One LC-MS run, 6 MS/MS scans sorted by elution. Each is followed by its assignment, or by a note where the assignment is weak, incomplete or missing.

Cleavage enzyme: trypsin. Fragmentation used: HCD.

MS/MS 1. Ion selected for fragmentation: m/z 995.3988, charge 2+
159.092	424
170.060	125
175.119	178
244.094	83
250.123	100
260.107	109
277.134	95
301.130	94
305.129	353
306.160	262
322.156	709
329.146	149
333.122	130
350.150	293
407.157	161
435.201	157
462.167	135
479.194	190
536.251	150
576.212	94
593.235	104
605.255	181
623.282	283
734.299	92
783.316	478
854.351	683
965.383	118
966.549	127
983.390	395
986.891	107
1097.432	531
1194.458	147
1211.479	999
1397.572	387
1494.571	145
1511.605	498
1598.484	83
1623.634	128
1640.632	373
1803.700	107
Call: WYENWNNEAC(+57.02)STEMR
Probability: 99%
Also possible: none in contention
Molecular formula: C84H116N24O29S2
Intensity explained: 83%
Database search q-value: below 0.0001
Annotated peaks: 175.119 y1, 306.160 y2, 435.201 y3, 536.251 y4, 623.282 y5, 783.316 y6, 854.351 y7, 983.390 y8, 1097.432 y9, 1211.479 y10, 1397.572 y11, 1511.605 y12, 1640.632 y13, 1803.700 y14, 350.150 b2, 479.194 b3, 593.235 b4, 965.383 y8-H2O, 1194.458 y10-NH3, 1494.571 y12-NH3, 1623.634 y13-NH3, 576.212 b4-NH3, 322.156 a2, 986.891 parent-NH3++, 244.094 internal EN, 301.130 internal NW, 407.157 internal YEN, 159.092 W immonium

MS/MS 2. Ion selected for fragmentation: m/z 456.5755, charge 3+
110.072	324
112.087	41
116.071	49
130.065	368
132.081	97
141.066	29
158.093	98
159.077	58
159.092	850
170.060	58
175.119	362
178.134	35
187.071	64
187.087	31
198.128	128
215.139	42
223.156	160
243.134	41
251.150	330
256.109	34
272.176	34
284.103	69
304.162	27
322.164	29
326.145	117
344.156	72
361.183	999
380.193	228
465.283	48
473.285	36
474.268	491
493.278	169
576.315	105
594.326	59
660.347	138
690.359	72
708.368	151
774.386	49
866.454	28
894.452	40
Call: HLEITNWLGER
Probability: 99%
Also possible: none in contention
Molecular formula: C61H94N18O18
Intensity explained: 82%
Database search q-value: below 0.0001
Annotated peaks: 175.119 y1, 304.162 y2, 361.183 y3, 474.268 y4, 660.347 y5, 774.386 y6, 251.150 b2, 380.193 b3, 493.278 b4, 594.326 b5, 708.368 b6, 894.452 b7, 158.093 y1-NH3, 344.156 y3-NH3, 322.164 y5-NH3++, 576.315 b5-H2O, 690.359 b6-H2O, 223.156 a2, 465.283 a4, 866.454 a7, 159.077 internal GE-CO, 187.071 internal GE, 215.139 internal IT, 243.134 internal LE, 110.072 H immonium, 112.087 R-NH3 immonium, 159.092 W immonium

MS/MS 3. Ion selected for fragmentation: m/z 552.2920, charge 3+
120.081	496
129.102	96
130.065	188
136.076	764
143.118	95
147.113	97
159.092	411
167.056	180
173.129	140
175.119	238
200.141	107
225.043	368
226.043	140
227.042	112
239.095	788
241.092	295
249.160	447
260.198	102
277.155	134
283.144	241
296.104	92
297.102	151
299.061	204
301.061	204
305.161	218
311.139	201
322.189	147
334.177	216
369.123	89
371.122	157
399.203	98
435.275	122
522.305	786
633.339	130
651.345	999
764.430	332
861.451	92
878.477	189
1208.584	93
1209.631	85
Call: IYGLSGWNIESLFR
Probability: 99%
Also possible: none in contention
Molecular formula: C78H115N19O21
Intensity explained: 57%
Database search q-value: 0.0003
Annotated peaks: 175.119 y1, 322.189 y2, 435.275 y3, 522.305 y4, 651.345 y5, 764.430 y6, 878.477 y7, 277.155 b2, 334.177 b3, 305.161 y2-NH3, 633.339 y5-H2O, 861.451 y7-NH3, 249.160 a2, 120.081 F immonium, 136.076 Y immonium, 159.092 W immonium

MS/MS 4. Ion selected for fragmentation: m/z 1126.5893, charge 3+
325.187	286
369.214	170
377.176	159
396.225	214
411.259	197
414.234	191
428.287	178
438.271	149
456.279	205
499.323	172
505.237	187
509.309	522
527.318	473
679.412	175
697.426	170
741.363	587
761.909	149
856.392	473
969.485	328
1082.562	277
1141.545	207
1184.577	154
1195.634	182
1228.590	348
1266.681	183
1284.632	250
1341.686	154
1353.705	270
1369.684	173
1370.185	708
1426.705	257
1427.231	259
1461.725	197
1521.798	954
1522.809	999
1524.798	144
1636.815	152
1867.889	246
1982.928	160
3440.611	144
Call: AGTLLAIGIISSGIQDAC(+57.02)DPASALLLDHVQSDR
Probability: 99%
Also possible: none in contention
Molecular formula: C144H241N41O50S
Intensity explained: 72%
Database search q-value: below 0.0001
Annotated peaks: 377.176 y3, 505.237 y4, 741.363 y6, 856.392 y7, 969.485 y8, 1082.562 y9, 1195.634 y10, 1266.681 y11, 1353.705 y12, 1521.798 y14, 1636.815 y15, 1867.889 y17, 1982.928 y18, 1184.577 y22++, 1284.632 y24++, 1369.684 y26++, 1461.725 y28++, 456.279 b5, 527.318 b6, 697.426 b8, 325.187 b4-H2O, 438.271 b5-H2O, 509.309 b6-H2O, 679.412 b8-H2O, 428.287 a5, 499.323 a6, 1522.809 y14 iso1

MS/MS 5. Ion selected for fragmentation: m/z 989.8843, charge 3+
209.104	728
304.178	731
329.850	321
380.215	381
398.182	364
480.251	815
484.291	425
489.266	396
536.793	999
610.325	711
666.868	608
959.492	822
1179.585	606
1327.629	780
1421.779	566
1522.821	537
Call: HALPATPAEAIFILTASIDNPNLIHSLK
Probability: 90%
Also possible: none in contention
Molecular formula: C136H219N35O39
Intensity explained: 75%
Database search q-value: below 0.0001
Annotated peaks: 484.291 y4, 1421.779 y13, 1522.821 y14, 209.104 b2, 380.215 b8++, 959.492 b10, 480.251 b10++, 536.793 b11++, 610.325 b12++, 666.868 b13++, 304.178 b3-H2O

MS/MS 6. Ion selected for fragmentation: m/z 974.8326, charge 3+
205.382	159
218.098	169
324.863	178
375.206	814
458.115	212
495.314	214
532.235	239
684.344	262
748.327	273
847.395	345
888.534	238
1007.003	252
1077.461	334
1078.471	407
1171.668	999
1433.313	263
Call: YPNEMIVDDIDDAFLPSVTSLLVPMK
Probability: 60%
Also possible: none in contention
Annotated peaks: 375.206 y3, 888.534 y8, 1171.668 y11, 748.327 b6, 847.395 b7, 1077.461 b9, 1078.471 b9 iso1